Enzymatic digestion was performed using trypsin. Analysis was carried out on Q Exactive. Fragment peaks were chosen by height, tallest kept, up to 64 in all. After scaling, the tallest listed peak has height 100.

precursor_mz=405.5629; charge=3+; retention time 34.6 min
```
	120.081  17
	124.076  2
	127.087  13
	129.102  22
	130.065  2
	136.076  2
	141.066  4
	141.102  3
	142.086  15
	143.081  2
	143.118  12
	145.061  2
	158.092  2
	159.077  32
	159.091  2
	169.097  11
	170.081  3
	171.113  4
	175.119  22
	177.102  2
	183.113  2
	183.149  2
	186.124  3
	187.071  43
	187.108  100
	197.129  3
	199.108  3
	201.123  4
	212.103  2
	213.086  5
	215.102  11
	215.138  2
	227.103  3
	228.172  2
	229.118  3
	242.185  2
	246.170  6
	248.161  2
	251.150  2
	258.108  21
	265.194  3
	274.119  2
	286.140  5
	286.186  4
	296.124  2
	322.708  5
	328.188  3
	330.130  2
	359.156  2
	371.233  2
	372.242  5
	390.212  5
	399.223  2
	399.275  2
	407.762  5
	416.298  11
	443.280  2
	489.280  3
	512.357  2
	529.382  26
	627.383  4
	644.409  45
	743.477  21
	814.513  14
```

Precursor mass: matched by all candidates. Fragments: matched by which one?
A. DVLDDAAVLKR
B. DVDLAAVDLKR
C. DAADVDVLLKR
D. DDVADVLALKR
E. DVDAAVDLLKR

E fits best. Tally of matched b and y ions: 4 for A, 5 for B, 8 for C, 6 for D and 13 for E.

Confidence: secure
Ions assigned: 175.119 = y1+ | 416.298 = y3+ | 529.382 = y4+ | 265.194 = y4++ | 644.409 = y5+ | 322.708 = y5++ | 743.477 = y6+ | 372.242 = y6++ | 814.513 = y7+ | 407.762 = y7++ | 443.280 = y8++ | 215.102 = b2+ | 330.130 = b3+ | 158.092 = y1-NH3+ | 286.186 = y2-NH3+ | 399.275 = y3-NH3+ | 512.357 = y4-NH3+ | 627.383 = y5-NH3+ | 187.108 = a2+ | 143.081 = int(AA) | 143.118 = int(AV-CO) | 159.077 = int(DA-CO) | 171.113 = int(AV) | 187.071 = int(DA) | 201.123 = int(DL-CO) | 229.118 = int(DL) | 242.185 = int(LK) | 258.108 = int(DAA) | 286.140 = int(VDA) | 328.188 = int(VDL) | 399.223 = int(AVDL)